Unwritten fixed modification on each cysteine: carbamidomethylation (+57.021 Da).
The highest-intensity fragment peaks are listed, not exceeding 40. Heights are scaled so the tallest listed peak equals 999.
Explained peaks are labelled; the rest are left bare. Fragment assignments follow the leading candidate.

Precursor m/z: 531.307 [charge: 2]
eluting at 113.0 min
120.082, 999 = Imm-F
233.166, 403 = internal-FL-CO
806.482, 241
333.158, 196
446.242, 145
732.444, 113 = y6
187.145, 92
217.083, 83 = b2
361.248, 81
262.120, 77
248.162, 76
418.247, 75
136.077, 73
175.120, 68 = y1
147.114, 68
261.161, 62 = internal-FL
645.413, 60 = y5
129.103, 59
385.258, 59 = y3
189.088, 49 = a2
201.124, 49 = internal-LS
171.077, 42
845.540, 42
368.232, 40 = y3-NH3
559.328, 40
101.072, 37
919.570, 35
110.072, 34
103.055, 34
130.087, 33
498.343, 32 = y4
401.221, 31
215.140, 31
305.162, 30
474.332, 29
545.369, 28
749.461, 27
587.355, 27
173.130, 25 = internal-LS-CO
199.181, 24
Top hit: TDLSFLPIR
Certainty: confident, 99%
Intensity explained: 54%
Bonds covered: 6 of 8
Protein match: N(6)-L-threonylcarbamoyladenine synthase (QRI7, A0A1D8PL67)
Species: Candida albicans
Measured neutral mass: 1060.599 Da

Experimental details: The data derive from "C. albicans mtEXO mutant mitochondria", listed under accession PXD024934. The sample derives from Candida albicans. Experimental condition: material: isolated mitochondria; extract: FASP trypsin digest. Digestion: trypsin. Spectra were acquired by HCD fragmentation; the instrument was LTQ Orbitrap Elite.